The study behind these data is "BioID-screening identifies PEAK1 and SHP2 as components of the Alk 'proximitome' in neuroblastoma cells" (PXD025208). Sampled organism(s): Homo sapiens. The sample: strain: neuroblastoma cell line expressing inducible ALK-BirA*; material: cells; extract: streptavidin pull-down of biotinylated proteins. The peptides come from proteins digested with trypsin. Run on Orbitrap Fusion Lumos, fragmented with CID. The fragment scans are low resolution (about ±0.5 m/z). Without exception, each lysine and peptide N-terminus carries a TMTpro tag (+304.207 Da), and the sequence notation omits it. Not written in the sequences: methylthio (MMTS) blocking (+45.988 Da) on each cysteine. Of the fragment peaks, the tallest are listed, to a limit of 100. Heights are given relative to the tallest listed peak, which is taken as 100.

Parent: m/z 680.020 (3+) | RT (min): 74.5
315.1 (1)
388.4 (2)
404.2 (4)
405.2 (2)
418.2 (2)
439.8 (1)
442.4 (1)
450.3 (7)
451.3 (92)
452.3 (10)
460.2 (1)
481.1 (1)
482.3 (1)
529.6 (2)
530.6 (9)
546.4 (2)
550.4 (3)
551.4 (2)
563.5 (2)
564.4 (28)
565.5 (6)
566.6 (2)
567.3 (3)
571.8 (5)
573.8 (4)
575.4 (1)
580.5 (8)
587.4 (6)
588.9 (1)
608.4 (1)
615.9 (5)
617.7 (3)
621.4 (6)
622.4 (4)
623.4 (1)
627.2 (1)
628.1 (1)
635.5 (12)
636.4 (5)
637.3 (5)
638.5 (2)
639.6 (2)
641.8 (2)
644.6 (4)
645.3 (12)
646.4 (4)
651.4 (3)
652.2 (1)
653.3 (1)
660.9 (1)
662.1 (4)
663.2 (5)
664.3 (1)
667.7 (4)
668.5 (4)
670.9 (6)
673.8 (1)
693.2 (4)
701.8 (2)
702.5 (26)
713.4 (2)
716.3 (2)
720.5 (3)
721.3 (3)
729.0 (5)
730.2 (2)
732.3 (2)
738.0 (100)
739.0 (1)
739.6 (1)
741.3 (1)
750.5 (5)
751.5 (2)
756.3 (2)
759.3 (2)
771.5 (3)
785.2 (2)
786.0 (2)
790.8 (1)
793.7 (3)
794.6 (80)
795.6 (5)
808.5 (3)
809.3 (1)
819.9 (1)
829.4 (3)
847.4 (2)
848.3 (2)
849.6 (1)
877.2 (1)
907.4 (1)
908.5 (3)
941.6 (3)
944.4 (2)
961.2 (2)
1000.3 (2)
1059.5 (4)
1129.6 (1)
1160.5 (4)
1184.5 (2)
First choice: VYCLDDTQDALK
ID confidence: confident, 99%
PTMs: only the fixed ones
Formula: C76[13C]14H146N16[15N]4O28S2
Monoisotopic mass: 2037.0408 Da
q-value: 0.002
Species: Homo sapiens
Measured neutral mass: 2037.038 Da
Peak labels: {"451.3": "y1", "564.4": "y2", "635.5": "y3", "750.5": "y4", "404.2": "b1", "567.3": "b2", "829.4": "b4", "944.4": "b5", "1059.5": "b6", "530.6": "b6 2+", "1160.5": "b7", "580.5": "b7 2+", "702.5": "b9 2+", "738.0": "b10 2+", "794.6": "b11 2+", "546.4": "y2-H2O", "452.3": "y1 isotope", "565.5": "y2 isotope", "636.4": "y3 isotope", "751.5": "y4 isotope"}